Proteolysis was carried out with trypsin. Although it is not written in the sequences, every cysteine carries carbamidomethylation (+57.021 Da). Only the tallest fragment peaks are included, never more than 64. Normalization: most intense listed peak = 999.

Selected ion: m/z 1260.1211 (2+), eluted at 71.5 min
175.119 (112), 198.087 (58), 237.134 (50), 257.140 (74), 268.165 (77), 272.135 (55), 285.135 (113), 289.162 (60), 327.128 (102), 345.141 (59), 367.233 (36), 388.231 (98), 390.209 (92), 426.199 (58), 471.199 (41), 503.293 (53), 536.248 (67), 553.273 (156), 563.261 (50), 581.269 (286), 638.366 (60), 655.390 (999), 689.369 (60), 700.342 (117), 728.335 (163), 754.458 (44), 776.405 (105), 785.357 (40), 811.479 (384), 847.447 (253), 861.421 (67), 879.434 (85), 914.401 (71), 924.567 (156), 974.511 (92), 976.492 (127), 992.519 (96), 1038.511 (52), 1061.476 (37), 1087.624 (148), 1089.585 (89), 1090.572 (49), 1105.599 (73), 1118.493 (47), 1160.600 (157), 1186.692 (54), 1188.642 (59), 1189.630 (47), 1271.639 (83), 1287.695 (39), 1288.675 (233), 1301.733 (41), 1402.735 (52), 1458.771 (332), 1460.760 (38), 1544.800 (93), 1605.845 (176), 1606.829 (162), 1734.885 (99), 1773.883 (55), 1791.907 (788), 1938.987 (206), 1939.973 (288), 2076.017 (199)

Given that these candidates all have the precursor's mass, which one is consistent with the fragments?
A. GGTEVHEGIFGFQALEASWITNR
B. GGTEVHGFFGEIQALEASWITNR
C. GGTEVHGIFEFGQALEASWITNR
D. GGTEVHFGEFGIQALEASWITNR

Candidate D.

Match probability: 99%
What each peak is: y(1) at 175.119, y(2) at 289.162, y(3) at 390.209, y(4) at 503.293, y(5) at 689.369, y(6) at 776.405, y(7) at 847.447, y(8) at 976.492, y(9) at 1089.585, y(10) at 1160.600, y(11) at 1288.675, y(13) at 1458.771, y(14) at 1605.845, y(15) at 1734.885, y(16) at 1791.907, y(17) at 1938.987, y(18) at 2076.017, y(18)^2 at 1038.511, b(4) at 345.141, b(6) at 581.269, b(7) at 728.335, b(8) at 785.357, b(9) at 914.401, b(10) at 1061.476, b(11) at 1118.493, y(2)-NH3 at 272.135, y(11)-NH3 at 1271.639, y(16)-H2O at 1773.883, b(3)-H2O at 198.087, b(4)-H2O at 327.128, b(5)-H2O at 426.199, b(6)-H2O at 563.261, a(6) at 553.273, a(7) at 700.342, internal VH at 237.134, internal HF-CO at 257.140, internal HF at 285.135, internal HFGE at 471.199